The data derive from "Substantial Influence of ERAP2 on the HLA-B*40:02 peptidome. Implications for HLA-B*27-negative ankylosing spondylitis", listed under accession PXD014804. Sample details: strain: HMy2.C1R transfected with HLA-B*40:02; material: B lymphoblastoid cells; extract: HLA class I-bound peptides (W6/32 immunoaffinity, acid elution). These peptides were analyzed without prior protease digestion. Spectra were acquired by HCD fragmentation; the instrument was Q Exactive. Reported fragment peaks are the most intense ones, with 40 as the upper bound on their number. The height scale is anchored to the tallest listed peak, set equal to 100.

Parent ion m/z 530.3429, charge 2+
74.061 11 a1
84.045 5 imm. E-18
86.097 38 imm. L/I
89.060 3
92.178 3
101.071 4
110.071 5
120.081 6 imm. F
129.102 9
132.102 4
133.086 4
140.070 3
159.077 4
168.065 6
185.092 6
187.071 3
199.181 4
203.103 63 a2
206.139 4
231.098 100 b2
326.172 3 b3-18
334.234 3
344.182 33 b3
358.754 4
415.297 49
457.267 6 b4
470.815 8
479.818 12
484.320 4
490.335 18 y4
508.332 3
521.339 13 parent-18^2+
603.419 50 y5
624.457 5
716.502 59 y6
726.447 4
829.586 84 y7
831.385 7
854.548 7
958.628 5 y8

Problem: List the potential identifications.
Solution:
1. TEILIFIIV-[Amidated] | 99%

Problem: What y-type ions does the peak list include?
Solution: y4, y5, y6, y7 and y8.

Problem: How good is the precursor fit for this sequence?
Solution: The error is -2.6 ppm, given a calculated m/z of 530.3443.

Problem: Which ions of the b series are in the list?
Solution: b2, b3 and b4.